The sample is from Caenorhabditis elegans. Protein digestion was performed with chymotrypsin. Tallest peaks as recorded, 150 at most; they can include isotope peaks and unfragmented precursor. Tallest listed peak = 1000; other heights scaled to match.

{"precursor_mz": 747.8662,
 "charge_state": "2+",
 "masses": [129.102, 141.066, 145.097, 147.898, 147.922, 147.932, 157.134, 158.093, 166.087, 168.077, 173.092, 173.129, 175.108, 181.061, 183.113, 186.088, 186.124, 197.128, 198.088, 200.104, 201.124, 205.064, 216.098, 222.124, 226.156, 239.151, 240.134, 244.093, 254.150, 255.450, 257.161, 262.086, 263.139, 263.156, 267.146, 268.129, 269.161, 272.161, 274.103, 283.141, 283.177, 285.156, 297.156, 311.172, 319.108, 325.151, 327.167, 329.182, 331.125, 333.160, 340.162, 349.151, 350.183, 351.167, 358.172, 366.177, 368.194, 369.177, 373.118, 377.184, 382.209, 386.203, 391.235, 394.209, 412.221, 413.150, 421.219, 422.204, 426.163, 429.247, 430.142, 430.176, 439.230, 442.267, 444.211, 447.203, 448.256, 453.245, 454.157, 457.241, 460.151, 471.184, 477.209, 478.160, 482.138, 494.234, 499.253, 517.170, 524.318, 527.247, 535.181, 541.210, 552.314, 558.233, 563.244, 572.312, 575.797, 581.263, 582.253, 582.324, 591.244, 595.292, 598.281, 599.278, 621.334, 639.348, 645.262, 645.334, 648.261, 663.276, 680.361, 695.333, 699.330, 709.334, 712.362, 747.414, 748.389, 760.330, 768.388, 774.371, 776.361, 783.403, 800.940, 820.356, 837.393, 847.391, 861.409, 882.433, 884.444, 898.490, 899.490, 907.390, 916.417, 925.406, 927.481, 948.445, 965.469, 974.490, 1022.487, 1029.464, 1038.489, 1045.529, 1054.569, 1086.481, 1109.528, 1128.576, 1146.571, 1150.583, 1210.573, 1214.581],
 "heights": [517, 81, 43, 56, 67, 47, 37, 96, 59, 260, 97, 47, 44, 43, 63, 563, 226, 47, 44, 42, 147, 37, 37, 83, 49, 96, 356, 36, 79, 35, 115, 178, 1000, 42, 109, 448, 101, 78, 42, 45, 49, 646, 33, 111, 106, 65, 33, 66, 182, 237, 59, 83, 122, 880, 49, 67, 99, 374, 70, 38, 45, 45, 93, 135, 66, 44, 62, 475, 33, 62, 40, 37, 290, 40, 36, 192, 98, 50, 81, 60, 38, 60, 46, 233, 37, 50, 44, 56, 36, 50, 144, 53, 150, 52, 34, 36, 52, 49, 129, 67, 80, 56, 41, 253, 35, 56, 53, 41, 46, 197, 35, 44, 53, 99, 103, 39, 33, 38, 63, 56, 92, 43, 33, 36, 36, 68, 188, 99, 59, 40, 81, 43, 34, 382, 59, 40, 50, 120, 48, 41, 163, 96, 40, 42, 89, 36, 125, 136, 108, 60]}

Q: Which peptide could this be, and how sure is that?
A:
#1 QGVTAISENM[Oxidation]GKPF, 0.99

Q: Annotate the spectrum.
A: 158.093 a2 | 166.087 y1 | 168.077 b2-H2O | 186.088 b2 | 254.150 internal VTA-H2O | 257.161 a3 | 263.139 y2 | 267.146 b3-H2O | 268.129 b3-NH3 | 272.161 internal VTA | 283.177 internal GKP | 285.156 b3 | 319.108 internal NM[Oxidation]G | 329.182 internal GVTA | 331.125 internal SEN | 333.160 internal M[Oxidation]GK | 368.194 b4-H2O | 369.177 b4-NH3 | 386.203 b4 | 391.235 y3 | 429.247 a5 | 439.230 b5-H2O | 444.211 internal ISEN | 447.203 internal NM[Oxidation]GK | 448.256 y4 | 457.241 b5 | 478.160 internal SENM[Oxidation] | 552.314 b6-H2O | 595.292 y5 | 639.348 b7-H2O | 645.334 y6-CH4SO | 709.334 y6 | 768.388 b8-H2O | 861.409 y8-CH4SO | 882.433 b9-H2O | 925.406 y8 | 974.490 y9-CH4SO | 1029.464 b10-H2O | 1038.489 y9 | 1045.529 y10-CH4SO | 1086.481 b11-H2O | 1109.528 y10 | 1210.573 y11 | 1214.581 b12-H2O

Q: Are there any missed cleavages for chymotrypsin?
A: Count: 0.

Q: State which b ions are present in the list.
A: b2, b3, b4 and b5.

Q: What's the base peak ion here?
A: It is y2 at m/z 263.139: the last 2 residues (PF), charge 1+.